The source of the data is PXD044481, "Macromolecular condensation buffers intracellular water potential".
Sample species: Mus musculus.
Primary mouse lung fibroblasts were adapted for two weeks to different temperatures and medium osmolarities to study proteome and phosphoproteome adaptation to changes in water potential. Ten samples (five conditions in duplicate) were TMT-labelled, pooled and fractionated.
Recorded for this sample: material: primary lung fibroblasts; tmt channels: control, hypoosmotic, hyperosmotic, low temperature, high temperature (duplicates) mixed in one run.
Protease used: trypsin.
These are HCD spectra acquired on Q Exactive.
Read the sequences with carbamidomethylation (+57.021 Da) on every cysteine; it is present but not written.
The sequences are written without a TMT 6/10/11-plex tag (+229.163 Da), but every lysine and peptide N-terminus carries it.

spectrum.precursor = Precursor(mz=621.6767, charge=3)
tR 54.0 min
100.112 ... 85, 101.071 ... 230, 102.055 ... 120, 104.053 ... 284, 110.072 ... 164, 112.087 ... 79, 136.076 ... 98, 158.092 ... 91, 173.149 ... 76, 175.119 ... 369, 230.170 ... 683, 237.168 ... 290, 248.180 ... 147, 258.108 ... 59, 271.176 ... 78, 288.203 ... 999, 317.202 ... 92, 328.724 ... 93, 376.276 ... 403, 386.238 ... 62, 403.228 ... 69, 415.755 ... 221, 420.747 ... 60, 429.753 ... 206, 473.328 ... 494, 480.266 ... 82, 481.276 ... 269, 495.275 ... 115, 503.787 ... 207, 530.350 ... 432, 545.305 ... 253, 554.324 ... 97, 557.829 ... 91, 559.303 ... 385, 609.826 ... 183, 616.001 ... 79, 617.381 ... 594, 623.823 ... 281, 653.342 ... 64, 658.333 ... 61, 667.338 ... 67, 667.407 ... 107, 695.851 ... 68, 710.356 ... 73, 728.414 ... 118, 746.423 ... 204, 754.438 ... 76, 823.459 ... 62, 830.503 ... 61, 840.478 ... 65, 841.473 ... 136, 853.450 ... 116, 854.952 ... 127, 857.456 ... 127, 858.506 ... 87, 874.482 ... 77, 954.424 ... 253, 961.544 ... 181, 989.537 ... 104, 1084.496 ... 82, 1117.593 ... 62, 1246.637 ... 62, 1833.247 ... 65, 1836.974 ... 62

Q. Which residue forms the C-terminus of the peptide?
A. Lysine (K)

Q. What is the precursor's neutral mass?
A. Mass (neutral) 1862.008 Da, computed as (m/z − 1.00728) × 3.

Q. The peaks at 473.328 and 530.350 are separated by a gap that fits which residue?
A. The gap equals 57.022 and corresponds to glycine (G), which has a residue mass of 57.021.

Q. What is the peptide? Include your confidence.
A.
  RQGISSMQESGPK [99%]

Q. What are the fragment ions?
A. 101.071 is imm(Q), 102.055 is imm(E), 104.053 is imm(M), 112.087 is imm(R-NH3), 230.170 is intact tag, 237.168 is y2^2, 258.108 is QE internal, 376.276 is y1, 386.238 is b5^2, 420.747 is b6-H2O^2, 429.753 is b6^2, 473.328 is y2, 495.275 is b7^2, 530.350 is y3, 554.324 is b3-NH3, 559.303 is b8^2, 616.001 is prec-NH3^3, 617.381 is y4, 623.823 is b9^2, 658.333 is b10-H2O^2, 667.338 is b10^2, 667.407 is b4-NH3, 695.851 is b11^2, 728.414 is y5-H2O, 746.423 is y5, 754.438 is b5-NH3, 830.503 is a6, 841.473 is b6-NH3, 857.456 is y6-NH3, 858.506 is b6, 874.482 is y6, 961.544 is a7, 989.537 is b7, 1117.593 is b8, 1246.637 is b9

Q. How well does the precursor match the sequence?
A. Calculated m/z: 621.6768; error: -0.2 ppm.